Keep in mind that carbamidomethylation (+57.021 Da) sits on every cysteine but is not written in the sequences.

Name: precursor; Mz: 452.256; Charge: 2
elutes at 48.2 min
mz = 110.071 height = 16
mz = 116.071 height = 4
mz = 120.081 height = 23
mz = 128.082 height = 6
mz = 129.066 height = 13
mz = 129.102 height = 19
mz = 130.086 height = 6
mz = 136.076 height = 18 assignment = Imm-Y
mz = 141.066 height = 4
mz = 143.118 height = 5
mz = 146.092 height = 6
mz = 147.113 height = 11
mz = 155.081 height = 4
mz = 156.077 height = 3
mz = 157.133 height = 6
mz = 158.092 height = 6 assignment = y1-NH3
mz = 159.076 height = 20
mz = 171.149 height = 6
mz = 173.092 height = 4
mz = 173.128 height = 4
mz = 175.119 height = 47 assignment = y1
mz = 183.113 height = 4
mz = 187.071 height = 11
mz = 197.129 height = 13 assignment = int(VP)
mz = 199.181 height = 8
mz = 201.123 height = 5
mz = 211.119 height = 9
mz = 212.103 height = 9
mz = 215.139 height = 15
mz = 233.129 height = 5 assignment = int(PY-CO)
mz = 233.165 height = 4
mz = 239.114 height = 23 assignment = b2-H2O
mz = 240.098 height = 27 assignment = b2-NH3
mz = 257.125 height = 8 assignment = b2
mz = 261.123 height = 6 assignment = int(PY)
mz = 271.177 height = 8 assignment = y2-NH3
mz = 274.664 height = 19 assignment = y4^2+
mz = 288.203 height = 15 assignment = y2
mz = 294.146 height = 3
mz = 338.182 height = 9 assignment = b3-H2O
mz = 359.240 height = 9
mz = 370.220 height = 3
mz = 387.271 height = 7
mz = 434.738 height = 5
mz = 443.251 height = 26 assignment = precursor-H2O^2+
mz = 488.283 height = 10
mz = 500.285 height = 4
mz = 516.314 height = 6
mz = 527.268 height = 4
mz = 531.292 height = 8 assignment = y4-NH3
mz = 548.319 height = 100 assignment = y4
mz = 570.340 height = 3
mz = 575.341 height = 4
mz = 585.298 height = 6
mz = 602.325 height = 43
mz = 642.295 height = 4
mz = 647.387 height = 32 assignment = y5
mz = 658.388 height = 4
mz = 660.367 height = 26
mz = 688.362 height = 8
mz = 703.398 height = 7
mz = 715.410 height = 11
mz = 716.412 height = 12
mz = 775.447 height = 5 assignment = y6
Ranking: {"QQVPYIR": "almost certain, 99%"}
Monoisotopic mass: 902.4974 Da; Explained intensity: 48%; Bond coverage: 5 of 6; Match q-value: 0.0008; Order taken from the database: P4-Y5

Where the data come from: The proteins were cleaved with trypsin. Fragmentation: HCD; instrument: Orbitrap Exploris 480.